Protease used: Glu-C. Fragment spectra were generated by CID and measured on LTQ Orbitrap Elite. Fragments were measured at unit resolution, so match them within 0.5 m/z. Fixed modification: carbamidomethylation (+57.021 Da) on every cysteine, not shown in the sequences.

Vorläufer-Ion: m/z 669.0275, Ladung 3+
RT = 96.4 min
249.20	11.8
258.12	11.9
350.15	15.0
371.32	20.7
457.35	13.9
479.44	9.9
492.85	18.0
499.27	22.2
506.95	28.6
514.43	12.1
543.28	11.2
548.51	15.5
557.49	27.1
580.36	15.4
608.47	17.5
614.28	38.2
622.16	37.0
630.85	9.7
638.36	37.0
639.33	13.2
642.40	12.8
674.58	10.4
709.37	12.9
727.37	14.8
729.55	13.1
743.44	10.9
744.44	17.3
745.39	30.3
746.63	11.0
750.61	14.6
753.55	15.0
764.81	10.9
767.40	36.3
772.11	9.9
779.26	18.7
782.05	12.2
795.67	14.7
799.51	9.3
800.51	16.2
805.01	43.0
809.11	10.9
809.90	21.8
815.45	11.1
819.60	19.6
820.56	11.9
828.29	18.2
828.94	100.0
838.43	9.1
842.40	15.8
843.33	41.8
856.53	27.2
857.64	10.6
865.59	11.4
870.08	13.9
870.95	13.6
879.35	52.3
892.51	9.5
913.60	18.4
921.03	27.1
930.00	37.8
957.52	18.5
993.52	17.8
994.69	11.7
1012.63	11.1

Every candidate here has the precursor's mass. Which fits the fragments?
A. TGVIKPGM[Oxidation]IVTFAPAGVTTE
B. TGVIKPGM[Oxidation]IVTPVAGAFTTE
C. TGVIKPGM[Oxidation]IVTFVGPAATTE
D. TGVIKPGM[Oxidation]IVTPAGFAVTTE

Answer: A

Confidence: good
Labelled peaks: y2 249.20, b3 258.12, y3 350.15, b4 371.32, b9 2+ 457.35, b5 499.27, b10 2+ 506.95, b11 2+ 557.49, b12-H2O 2+ 622.16, b12 2+ 630.85, y8-H2O 727.37, y8 745.39, b15 2+ 750.61, b16 2+ 779.26, b8 800.51, b17 2+ 828.94, b18 2+ 879.35, y9 892.51, b9 913.60, b19 2+ 930.00, y10 993.52, y10 isotope 994.69, b10 1012.63